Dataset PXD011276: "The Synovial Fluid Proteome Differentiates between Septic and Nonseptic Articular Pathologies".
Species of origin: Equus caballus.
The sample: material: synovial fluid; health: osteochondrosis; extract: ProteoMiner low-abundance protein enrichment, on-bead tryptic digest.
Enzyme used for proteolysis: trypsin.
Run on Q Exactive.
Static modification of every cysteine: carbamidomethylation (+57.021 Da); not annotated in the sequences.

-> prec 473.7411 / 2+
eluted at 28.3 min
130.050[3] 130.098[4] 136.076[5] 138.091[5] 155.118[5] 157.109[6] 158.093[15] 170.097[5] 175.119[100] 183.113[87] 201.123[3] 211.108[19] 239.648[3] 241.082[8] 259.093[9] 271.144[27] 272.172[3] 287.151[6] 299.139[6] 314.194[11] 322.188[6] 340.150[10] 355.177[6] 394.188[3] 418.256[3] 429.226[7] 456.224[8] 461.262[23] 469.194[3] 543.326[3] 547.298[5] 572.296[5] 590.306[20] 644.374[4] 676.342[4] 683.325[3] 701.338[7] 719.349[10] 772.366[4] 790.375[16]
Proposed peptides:
1) (-17.03)-QVEEFRR, 0.95
Elemental formula: C41H63N13O13
Calculated mass: 945.4668 Da
Intensity explained: 68%
Cleavages seen: 4 of 6
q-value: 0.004
Stretches of unproven order: Q1-V2, F5-R6
Matched peaks:
130.050[3](unknown) 130.098[4](unknown) 136.076[5](unknown) 138.091[5](unknown) 155.118[5](unknown) 157.109[6](y1-H2O) 158.093[15](y1-NH3) 170.097[5](unknown) 175.119[100](y1) 183.113[87](a2) 201.123[3](unknown) 211.108[19](b2) 239.648[3](unknown) 241.082[8](EE-H2O internal) 259.093[9](EE internal) 271.144[27](unknown) 272.172[3](unknown) 287.151[6](unknown) 299.139[6](unknown) 314.194[11](y2-NH3) 322.188[6](unknown) 340.150[10](b3) 355.177[6](unknown) 394.188[3](unknown) 418.256[3](unknown) 429.226[7](unknown) 456.224[8](unknown) 461.262[23](y3-NH3) 469.194[3](b4) 543.326[3](unknown) 547.298[5](unknown) 572.296[5](unknown) 590.306[20](y4-NH3) 644.374[4](unknown) 676.342[4](unknown) 683.325[3](unknown) 701.338[7](unknown) 719.349[10](y5-NH3) 772.366[4](b6) 790.375[16](unknown)